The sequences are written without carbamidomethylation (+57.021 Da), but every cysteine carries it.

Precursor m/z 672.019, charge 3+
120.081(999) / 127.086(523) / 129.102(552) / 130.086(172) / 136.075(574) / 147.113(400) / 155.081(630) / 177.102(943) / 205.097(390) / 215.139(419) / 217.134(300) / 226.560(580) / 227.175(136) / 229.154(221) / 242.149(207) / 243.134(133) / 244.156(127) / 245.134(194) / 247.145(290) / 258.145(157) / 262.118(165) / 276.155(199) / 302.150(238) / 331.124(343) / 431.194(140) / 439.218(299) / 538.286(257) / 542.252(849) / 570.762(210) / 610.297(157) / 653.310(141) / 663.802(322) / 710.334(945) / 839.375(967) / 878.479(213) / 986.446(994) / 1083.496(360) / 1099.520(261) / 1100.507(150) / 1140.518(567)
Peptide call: ELYSSKDSLLTELKEMK, 0.60
Fragment ions: {"129.10": "y1-H2O", "130.09": "y1-NH3", "136.08": "immonium Y", "147.11": "y1", "215.14": "a2", "243.13": "b2", "878.48": "y7"}

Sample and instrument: The sample was obtained from Fervidobacterium pennivorans DSM 9078. Sample details: strain: DSM 9078; genome: CP003260. Proteins were subjected to digestion with trypsin. The instrument in this experiment was Orbitrap Exploris 480.